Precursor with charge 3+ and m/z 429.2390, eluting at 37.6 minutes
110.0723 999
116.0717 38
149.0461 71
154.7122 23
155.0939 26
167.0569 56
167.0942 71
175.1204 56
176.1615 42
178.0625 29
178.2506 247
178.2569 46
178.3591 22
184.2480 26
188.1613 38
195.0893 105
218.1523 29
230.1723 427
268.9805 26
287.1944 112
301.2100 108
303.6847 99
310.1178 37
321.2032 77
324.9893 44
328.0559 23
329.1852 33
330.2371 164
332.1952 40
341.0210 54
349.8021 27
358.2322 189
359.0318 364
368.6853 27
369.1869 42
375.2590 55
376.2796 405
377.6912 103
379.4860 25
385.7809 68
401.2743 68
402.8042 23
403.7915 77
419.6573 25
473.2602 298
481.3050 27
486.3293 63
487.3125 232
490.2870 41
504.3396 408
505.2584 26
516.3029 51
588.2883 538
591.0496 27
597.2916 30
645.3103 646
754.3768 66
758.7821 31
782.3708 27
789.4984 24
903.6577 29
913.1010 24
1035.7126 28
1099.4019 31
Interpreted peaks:
376.28	y1+
504.34	y2+
321.20	y3++
287.19	b1+
358.23	b2+
473.26	b3+
588.29	b4+
645.31	b5+
782.37	b6+
486.33	y2-H2O+
487.31	y2-NH3+
330.24	a2+
754.38	a6+
167.09	internal GH-CO
195.09	internal GH
310.12	internal DGH
110.07	immonium H
230.17	cleaved tag
Hits:
  (tmt)-GADDGHQK(tmt)	0.99
Molecular formula: C48[13C]8H90N14[15N]2O18
Theoretical neutral mass: 1284.6828 Da
Matched intensity: 67%
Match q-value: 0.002
Protein: Transcriptional regulator, Crp/Fnr family (Dhaf_0714, B8FVZ2)
Location: 65-72
Protein's organism: Desulfitobacterium hafniense
Termini: one end was not made by the enzyme

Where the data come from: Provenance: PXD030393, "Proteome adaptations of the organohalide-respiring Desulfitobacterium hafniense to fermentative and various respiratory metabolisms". The sample originates from Desulfitobacterium hafniense DCB-2. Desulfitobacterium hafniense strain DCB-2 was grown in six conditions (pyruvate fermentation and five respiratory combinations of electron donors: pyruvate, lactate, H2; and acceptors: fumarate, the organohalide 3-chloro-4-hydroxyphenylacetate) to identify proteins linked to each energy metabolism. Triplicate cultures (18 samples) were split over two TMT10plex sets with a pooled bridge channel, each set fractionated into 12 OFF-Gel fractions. The sample: strain: DCB-2; material: cells; extract: OFF-Gel peptide fraction; fraction: 05. The digest was prepared with trypsin. Setup: Orbitrap Fusion Lumos, HCD.